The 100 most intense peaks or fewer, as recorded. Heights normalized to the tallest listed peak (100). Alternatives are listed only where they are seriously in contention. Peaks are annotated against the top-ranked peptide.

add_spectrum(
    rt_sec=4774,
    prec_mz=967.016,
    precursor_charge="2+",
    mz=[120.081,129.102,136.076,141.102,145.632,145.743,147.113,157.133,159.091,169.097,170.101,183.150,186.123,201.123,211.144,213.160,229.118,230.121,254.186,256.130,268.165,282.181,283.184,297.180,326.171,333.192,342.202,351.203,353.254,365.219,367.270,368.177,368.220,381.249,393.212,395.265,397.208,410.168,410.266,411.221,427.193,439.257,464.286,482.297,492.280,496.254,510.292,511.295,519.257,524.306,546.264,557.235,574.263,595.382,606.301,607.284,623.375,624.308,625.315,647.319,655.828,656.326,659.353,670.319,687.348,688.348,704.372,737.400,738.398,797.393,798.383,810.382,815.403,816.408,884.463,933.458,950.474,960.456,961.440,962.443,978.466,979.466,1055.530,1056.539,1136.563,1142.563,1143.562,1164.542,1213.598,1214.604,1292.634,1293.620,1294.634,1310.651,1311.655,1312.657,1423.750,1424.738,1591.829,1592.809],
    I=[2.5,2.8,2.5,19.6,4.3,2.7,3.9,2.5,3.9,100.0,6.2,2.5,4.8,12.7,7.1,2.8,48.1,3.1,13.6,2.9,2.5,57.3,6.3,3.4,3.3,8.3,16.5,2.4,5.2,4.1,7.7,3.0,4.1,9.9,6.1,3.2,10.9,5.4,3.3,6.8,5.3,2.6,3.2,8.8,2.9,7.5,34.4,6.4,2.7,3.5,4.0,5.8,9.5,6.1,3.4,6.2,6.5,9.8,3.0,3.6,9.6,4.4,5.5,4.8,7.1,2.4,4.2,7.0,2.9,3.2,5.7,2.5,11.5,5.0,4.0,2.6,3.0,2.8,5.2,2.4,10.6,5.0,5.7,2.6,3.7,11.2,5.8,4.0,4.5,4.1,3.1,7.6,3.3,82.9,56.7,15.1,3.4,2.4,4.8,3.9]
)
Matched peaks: imm(F) (120.08), y1-H2O (129.10), imm(Y) (136.08), int. PA-CO (141.10), y1 (147.11), imm(W) (159.09), int. PA (169.10), int. PA 13C (170.10), int. LP-CO (183.15), a2 (201.12), int. LP (211.14), b2 (229.12), b2 13C (230.12), int. PAS (256.13), int. LPA (282.18), int. LPA 13C (283.18), y2 (333.19), b3 (342.20), int. LPAI (395.27), int. ELPA (411.22), int. PASGN (427.19), b4 (439.26), a5 (482.30), b5-H2O (492.28), y3 (496.25), b5 (510.29), b5 13C (511.30), int. PASGNF (574.26), a6 (595.38), y4-H2O (606.30), y4-NH3 (607.28), b6 (623.38), y4 (624.31), y4 13C (625.32), y11-NH3^2 (647.32), y11^2 (655.83), y11^2 13C (656.33), y5 (737.40), y5 13C (738.40), y6 (884.46), y8 (1055.53), y8 13C (1056.54), y9 (1142.56), y9 13C (1143.56), y10 (1213.60), y10 13C (1214.60), y11-H2O (1292.63), y11-NH3 (1293.62), y11-NH3 13C (1294.63), y11 (1310.65), y11 13C (1311.66), y11 13C2 (1312.66), y12 (1423.75), y14 (1591.83)
Match: VELPAIPASGNFLQYWK
Confidence: firm, 99%
Next best: none
Formula: C93H137N21O24 | Intensity explained: 75% | Bonds covered: 14 of 16 | Neutral mass: 1932.017 Da

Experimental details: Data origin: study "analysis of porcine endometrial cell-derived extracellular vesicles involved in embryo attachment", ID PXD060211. organism=Sus scrofa domesticus. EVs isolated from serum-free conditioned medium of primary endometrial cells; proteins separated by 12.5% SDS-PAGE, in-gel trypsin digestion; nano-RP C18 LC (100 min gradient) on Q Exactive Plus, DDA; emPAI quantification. Experimental condition: strain: primary endometrial cells; material: extracellular vesicles from cell culture medium; medium: DMEM without fetal bovine serum. enzyme=trypsin.